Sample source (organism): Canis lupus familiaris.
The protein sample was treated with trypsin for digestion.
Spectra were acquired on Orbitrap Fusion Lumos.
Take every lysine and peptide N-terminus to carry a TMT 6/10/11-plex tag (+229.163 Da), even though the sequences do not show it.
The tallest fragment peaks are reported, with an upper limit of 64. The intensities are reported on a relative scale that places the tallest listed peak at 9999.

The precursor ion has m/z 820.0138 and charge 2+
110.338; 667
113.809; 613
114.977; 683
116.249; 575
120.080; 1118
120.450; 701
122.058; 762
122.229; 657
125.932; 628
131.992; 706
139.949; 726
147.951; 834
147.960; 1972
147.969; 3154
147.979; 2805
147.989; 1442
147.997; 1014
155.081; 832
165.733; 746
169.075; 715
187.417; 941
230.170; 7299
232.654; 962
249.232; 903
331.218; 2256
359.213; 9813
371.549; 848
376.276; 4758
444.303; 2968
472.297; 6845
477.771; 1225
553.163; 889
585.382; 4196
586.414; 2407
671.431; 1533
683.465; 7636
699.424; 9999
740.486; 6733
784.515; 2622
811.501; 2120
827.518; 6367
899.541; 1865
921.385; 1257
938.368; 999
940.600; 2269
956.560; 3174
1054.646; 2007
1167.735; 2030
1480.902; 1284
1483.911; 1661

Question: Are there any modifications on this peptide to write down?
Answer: No modifications to list.

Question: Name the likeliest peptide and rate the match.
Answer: EILNISGPPLK
P(correct): 0.99

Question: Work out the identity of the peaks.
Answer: 699.424 -> b4, 359.213 -> b1, 683.465 -> y4, 230.170 -> cleaved tag, 472.297 -> b2, 740.486 -> y5, 827.518 -> y6, 376.276 -> y1, 585.382 -> b3, 956.560 -> b7, 444.303 -> a2, 586.414 -> y3, 940.600 -> y7, 331.218 -> a1, 811.501 -> precursor-NH3^2, 1167.735 -> y9, 1054.646 -> y8, 899.541 -> b6, 671.431 -> a4, 155.081 -> int(GP)

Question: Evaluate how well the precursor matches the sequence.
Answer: m/z (calc) = 820.0134; error = +0.5 ppm.